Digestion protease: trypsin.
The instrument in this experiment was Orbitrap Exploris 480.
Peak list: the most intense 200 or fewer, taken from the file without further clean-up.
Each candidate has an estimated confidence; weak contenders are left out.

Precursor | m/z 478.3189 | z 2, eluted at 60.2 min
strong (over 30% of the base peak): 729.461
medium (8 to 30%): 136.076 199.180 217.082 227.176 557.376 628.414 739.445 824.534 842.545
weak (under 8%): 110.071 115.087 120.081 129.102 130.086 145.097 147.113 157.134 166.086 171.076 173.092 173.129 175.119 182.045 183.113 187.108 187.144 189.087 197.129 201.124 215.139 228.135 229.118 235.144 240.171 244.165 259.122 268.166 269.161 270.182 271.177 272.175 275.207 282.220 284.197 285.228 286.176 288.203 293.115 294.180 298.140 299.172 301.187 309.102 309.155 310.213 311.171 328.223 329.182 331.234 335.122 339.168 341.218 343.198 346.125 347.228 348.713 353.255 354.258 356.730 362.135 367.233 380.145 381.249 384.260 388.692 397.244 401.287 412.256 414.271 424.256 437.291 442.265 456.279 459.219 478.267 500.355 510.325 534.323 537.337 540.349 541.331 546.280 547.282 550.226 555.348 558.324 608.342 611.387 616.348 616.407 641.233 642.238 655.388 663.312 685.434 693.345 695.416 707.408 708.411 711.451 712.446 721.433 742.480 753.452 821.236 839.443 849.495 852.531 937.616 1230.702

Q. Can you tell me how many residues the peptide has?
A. Residue count: 9.

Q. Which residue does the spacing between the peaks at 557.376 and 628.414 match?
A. The spacing of 71.038 matches alanine (A), whose residue mass is 71.037.

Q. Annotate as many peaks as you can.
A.
int. TA-CO 145.097
int. TA 173.092
y1 175.119
int. LT-CO 187.144
int. LT-H2O 197.129
a2 199.180
int. LT 215.139
b2 227.176
int. AGV 228.135
int. LTA-H2O 268.166
int. GVI 270.182
y2-NH3 271.177
int. LTA 286.176
y2 288.203
b3-H2O 310.213
b3 328.223
int. TAGV 329.182
int. AGVI 341.218
int. LTAG 343.198
b4-H2O 381.249
y3-NH3 384.260
y3 401.287
b5 456.279
y4 500.355
b6-H2O 537.337
y5-NH3 540.349
b6 555.348
y5 557.376
y6-NH3 611.387
y6 628.414
y7-H2O 711.451
y7 729.461
y8-H2O 824.534
y8 842.545

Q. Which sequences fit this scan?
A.
* ILTAGVILR, probability 99%

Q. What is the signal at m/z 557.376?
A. m/z 557.376 = y5; the last 5 residues (GVILR), charge 1+.